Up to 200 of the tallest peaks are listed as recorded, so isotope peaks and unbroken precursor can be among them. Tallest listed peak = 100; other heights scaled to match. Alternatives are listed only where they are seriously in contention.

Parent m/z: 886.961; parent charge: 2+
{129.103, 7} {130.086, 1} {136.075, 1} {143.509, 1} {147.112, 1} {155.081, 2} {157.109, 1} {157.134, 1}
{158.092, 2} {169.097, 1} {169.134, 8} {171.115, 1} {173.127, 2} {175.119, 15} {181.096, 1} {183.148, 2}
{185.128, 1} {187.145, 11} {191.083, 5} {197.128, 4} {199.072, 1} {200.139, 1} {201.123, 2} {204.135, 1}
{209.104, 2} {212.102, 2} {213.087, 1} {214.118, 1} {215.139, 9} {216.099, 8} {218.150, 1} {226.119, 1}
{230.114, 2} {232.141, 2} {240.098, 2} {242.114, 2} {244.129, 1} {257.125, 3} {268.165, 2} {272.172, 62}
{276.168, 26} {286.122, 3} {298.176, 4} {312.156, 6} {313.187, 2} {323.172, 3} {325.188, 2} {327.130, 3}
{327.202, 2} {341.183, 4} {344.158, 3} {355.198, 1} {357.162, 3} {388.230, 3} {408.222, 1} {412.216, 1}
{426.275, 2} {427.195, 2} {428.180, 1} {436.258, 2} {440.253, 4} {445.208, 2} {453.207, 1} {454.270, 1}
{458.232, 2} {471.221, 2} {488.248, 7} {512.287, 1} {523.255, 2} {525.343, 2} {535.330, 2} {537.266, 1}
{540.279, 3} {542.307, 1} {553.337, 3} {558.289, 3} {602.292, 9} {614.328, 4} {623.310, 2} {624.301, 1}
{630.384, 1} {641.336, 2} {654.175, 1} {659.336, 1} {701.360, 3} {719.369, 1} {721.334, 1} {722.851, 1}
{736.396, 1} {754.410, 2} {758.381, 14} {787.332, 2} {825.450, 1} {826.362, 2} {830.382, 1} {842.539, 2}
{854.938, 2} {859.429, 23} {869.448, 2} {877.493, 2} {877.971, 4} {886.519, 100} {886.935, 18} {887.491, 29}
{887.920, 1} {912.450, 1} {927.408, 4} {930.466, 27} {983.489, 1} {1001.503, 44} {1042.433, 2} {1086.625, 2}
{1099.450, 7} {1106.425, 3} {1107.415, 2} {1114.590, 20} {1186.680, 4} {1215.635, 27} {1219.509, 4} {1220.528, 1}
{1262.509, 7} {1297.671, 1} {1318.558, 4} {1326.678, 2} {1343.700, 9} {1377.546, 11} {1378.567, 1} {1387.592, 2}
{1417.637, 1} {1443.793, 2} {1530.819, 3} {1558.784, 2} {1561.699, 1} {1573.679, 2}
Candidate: TLSQQTLAATGVNPDTR (99%)
Mods: none
Chemical formula: C73H125N23O28
Matched intensity: 42%
Backbone bonds with an ion: 13 of 16
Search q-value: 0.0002
Assignments: 157.109 = y1-H2O | 157.134 = int LA-CO | 158.092 = y1-NH3 | 173.127 = int LS-CO | 175.119 = y1 | 185.128 = int LA | 187.145 = a2 | 197.128 = b2-H2O | 201.123 = int LS | 212.102 = int NP | 213.087 = int PD | 214.118 = int VN | 215.139 = b2 | 216.099 = int SQ | 226.119 = int AAT-H2O | 230.114 = int QT | 244.129 = int AAT | 257.125 = int QQ | 276.168 = y2 | 327.130 = int NPD | 344.158 = int SQQ | 412.216 = b4-H2O | 428.180 = int NPDT | 445.208 = int SQQT | 471.221 = y4-NH3 | 488.248 = y4 | 540.279 = b5-H2O | 558.289 = b5 | 602.292 = y5 | 659.336 = b6 | 701.360 = y6 | 754.410 = b7-H2O | 758.381 = y7 | 825.450 = b8-H2O | 859.429 = y8 | 912.450 = y9-H2O | 930.466 = y9 | 983.489 = y10-H2O | 1001.503 = y10 | 1114.590 = y11 | 1215.635 = y12 | 1326.678 = y13-NH3 | 1343.700 = y13 | 1558.784 = y15

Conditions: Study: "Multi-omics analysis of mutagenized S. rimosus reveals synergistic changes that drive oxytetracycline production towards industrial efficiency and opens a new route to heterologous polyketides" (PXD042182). Sample from Streptomyces rimosus subsp. rimosus. Sample details: material: cells. The peptides result from digestion with trypsin. The experiment used Q Exactive HF as its mass spectrometer. The software merged each recognised isotope cluster into one peak at charge 1.